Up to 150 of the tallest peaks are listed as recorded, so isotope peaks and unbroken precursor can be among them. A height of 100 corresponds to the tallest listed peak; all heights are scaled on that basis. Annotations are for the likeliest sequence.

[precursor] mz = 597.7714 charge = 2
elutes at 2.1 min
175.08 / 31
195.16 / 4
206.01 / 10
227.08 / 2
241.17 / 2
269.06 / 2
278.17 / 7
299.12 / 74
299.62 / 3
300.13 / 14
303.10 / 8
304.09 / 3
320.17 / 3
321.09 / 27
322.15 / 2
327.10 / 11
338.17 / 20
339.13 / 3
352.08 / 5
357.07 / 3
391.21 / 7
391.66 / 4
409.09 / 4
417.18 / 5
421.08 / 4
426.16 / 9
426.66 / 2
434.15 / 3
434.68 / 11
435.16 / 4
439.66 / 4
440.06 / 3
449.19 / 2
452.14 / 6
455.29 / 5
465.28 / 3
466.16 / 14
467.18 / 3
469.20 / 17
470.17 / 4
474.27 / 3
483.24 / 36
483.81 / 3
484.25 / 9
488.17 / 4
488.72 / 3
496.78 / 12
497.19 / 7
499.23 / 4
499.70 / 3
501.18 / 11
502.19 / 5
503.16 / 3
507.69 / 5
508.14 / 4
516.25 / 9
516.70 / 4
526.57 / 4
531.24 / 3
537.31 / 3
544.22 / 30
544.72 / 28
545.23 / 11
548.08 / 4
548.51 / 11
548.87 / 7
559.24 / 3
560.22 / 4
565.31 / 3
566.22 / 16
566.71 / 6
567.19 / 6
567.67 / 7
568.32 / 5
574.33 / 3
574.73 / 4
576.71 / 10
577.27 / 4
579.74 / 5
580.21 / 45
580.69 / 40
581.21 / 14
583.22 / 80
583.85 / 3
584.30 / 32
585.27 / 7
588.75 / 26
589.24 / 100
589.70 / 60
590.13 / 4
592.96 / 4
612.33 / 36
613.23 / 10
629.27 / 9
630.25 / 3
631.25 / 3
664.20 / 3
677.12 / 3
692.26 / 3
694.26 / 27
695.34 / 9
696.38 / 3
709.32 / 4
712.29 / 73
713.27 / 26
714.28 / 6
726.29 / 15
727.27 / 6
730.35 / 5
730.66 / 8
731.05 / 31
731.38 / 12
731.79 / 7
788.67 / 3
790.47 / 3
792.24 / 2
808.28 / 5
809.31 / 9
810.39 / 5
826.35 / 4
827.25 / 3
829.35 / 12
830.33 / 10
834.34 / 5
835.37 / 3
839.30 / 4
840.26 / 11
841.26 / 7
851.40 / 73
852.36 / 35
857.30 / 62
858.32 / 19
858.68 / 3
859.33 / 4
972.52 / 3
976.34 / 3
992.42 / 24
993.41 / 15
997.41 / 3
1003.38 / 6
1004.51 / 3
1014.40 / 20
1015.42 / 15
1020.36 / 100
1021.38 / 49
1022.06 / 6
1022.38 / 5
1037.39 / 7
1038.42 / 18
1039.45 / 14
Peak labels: 175.08 (y1), 299.12 (a2), 320.17 (y2-H2O), 321.09 (y2-NH3), 327.10 (b2), 338.17 (y2), 434.68 (y6++), 452.14 (y3-NH3), 455.29 (a3), 465.28 (b3-H2O), 466.16 (b3-NH3), 467.18 (b3-NH3 13C), 469.20 (y3), 470.17 (y3 13C), 483.24 (b3), 516.25 (y7++), 566.22 (y4-NH3), 583.22 (y4), 588.75 (precursor-H2O++), 589.70 (precursor-NH3++), 612.33 (b4), 613.23 (b4 13C), 694.26 (y5-H2O), 695.34 (y5-H2O 13C), 712.29 (y5), 713.27 (y5 13C), 726.29 (b5), 727.27 (b5 13C), 829.35 (a6), 839.30 (b6-H2O), 840.26 (b6-NH3), 841.26 (b6-NH3 13C), 857.30 (b6), 858.32 (b6 13C), 992.42 (a7), 1003.38 (b7-NH3), 1004.51 (b7-NH3 13C), 1014.40 (y7-NH3), 1015.42 (y7-NH3 13C), 1020.36 (b7), 1021.38 (b7 13C)
Hits:
* YYRENMYR (0.99)
Modifications: none; Formula: C53H75N15O15S; Monoisotopic mass: 1193.5288 Da; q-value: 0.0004; Measured neutral mass: 1193.528 Da

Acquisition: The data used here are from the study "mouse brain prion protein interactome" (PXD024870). Biological source: Mus musculus. Experimental condition: material: brain; genotype: wild type; treatment: formaldehyde perfusion crosslinking; extract: PrP co-immunoprecipitate (D18 antibody). The proteins underwent trypsin digestion. Spectra from Orbitrap Fusion ETD, fragmentation method CID. The fragment scans are low resolution (about ±0.5 m/z).